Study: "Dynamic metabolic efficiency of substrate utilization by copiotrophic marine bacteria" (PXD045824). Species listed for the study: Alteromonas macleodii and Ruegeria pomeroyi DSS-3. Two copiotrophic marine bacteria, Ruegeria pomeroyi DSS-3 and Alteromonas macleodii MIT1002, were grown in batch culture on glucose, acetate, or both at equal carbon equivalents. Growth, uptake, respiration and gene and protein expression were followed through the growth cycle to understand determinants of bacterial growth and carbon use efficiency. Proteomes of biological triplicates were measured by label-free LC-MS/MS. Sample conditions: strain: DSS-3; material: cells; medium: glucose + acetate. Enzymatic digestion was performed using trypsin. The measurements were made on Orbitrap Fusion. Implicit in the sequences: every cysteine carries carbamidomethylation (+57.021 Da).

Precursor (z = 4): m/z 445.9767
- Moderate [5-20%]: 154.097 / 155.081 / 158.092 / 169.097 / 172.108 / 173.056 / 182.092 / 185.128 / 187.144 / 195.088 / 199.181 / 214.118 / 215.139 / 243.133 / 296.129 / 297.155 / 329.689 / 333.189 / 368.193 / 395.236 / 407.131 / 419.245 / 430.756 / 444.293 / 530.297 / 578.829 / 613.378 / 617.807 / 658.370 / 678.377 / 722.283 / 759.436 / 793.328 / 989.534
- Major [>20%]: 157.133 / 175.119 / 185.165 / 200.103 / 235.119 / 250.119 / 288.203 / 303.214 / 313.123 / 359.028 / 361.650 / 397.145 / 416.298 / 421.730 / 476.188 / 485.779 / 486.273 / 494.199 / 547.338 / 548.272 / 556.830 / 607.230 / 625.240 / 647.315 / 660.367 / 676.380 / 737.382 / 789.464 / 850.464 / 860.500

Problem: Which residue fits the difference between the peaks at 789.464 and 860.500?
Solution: It works out to 71.036, which fits alanine (A) (residue mass 71.037).

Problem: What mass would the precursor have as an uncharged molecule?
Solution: Multiplying (m/z − 1.00728) by 4 gives a neutral mass of 1779.878 Da.

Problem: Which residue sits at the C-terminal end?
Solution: Lysine, K.

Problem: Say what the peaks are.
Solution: 157.133 internal AL-CO; 169.097 internal PA; 172.108 internal AQ-CO; 185.128 internal AL; 195.088 internal HG; 200.103 internal AQ; 215.139 internal LE-CO; 235.119 internal PH; 243.133 internal LE; 297.155 internal PAQ; 303.214 y2; 313.123 b6^2; 329.689 y5-H2O^2; 361.650 b7^2; 368.193 internal PAQA; 395.236 y6^2; 397.145 internal HGSD; 416.298 y3; 430.756 y7^2; 485.779 y8-H2O^2; 486.273 y8-NH3^2; 494.199 internal PHGSD; 530.297 y9^2; 547.338 y4; 578.829 y10^2; 607.230 b6-H2O; 625.240 b6; 658.370 y5-H2O; 676.380 y5; 789.464 y6; 793.328 b8; 860.500 y7

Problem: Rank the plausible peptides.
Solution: MPHGSDPAQALEMLRK
Reliability: 0.99

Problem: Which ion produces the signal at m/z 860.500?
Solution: At m/z 860.500 the ion is y7, which denotes the last 7 residues (ALEMLRK), charge 1+.

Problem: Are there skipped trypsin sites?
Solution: Yes; the enzyme missed 1, after R15.

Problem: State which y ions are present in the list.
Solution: y2, y3, y4, y5, y6, y7, y9 and y10.

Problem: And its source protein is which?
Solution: Segregation and condensation protein B (scpB, Q5LQJ0, Ruegeria pomeroyi), residues 45 to 60.